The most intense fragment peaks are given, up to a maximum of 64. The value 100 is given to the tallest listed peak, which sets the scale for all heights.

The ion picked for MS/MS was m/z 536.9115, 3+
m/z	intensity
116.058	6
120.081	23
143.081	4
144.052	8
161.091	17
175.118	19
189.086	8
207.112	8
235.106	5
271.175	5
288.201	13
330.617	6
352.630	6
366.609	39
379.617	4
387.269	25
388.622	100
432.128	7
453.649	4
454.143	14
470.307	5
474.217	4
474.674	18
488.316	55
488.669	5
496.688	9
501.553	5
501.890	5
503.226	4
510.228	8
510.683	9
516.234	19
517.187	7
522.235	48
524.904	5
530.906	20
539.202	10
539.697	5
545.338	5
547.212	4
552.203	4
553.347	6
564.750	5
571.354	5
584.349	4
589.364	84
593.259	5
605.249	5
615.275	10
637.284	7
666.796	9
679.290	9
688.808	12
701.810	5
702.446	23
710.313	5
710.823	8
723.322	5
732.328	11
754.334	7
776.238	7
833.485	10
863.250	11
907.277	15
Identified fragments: 175.118: y1 +R, 288.201: y2 +L, 387.269: y3 +V, 488.316: y4 +T, 589.364: y5 +T, 702.446: y6 +L, 833.485: y7 +M, 637.284: y11²⁺, 710.823: y12²⁺ +F, 474.217: y12³⁺, 754.334: y13²⁺ +S, 503.226: y13³⁺, 189.086: b2 +TS, 776.238: b7, 907.277: b8 +M, 271.175: y2-NH3, 470.307: y4-H2O, 571.354: y5-H2O, 605.249: b6-H2O, 161.091: a2, 530.906: parent-H2O³⁺, 207.112: internal SF-CO, 235.106: internal SF, 120.081: immonium F
Best candidate: TSFTGEDMLTTVLR plus a calcium ion in place of two protons (+37.947 Da), site not determined - strong, 90%
Neutral mass: 1607.713 Da

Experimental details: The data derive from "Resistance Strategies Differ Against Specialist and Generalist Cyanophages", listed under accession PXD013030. Sample details: organism: Synechococcus; treatment: cyanophage infection. Digestion of the proteins employed trypsin. Fragmentation was carried out by HCD, with Q Exactive as the instrument.